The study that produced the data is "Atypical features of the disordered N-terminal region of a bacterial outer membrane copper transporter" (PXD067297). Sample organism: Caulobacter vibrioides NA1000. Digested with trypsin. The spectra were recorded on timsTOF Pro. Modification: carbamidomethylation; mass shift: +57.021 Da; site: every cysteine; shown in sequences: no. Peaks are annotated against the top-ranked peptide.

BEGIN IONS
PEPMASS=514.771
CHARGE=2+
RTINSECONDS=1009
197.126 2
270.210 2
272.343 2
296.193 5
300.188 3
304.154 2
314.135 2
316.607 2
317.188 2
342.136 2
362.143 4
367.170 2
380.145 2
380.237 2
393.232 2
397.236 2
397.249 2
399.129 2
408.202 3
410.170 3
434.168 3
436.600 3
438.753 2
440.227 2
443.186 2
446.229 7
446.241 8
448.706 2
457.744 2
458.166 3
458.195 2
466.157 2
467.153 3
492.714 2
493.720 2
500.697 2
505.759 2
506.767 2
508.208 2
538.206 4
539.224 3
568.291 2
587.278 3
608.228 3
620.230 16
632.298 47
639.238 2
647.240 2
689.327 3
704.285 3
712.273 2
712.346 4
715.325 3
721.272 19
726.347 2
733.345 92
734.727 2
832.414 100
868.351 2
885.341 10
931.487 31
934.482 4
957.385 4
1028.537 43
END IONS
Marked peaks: 197.13 b2; 296.19 b3; 317.19 y3; 397.25 b4; 408.20 y8-NH3^2; 446.24 y4; 505.76 parent-H2O^2; 632.30 y6; 712.35 b7; 715.33 y7-H2O; 733.35 y7; 832.41 y8; 931.49 y9; 1028.54 parent
Peptide: PVVTGEEAAR
Estimated probability: 0.99
Modifications: none; Explained intensity: 68%; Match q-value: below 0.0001; Source protein: MviM-like NAD-dependent oxidoreductase (CCNA_02094, A0A0H3CB32); Species: Caulobacter vibrioides; Neutral mass: 1027.527 Da; Residues whose order the peaks leave open: G5-E6, A8-R10